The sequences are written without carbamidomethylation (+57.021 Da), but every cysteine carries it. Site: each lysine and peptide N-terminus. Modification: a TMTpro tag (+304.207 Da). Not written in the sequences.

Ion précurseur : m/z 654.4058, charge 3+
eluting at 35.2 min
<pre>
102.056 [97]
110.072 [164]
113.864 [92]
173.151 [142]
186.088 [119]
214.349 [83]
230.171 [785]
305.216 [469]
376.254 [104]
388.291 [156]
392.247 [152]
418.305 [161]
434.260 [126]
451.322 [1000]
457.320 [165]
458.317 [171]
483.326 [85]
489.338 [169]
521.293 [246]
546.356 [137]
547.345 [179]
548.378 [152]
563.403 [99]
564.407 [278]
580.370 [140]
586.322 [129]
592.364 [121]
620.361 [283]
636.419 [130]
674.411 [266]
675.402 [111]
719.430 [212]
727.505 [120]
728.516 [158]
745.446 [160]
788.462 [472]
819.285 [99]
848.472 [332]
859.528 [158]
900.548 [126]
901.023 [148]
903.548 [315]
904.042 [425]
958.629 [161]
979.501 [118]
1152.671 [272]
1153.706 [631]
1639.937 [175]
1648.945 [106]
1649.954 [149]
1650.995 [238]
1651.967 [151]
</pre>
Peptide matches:
1. SEVVEMVKK (confidence 0.99)
Molecular formula: C69[13C]21H156N14[15N]6O24S
Calculated mass: 1960.1849 Da
Precursor error: +5.5 ppm
Matched intensity: 26%
Bond coverage: 6 of 8
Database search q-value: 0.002
Source protein: Phospholipid-transporting ATPase IA (Atp8a1, P70704)
Taxon: Mus musculus
Order taken from the database: M6-K8
Peak labels: 451.32: y1 | 392.25: b1 | 521.29: b2 | 620.36: b3 | 719.43: b4 | 848.47: b5 | 592.36: a3 | 102.06: imm. E | 305.22: intact tag

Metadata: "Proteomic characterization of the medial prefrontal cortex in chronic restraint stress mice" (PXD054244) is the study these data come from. Source organism: Mus musculus. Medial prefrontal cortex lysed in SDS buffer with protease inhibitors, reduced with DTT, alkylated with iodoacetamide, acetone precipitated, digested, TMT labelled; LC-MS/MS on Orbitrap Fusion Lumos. Experimental condition: material: medial prefrontal cortex. The proteins underwent trypsin digestion. The experiment used Orbitrap Fusion Lumos as its mass spectrometer.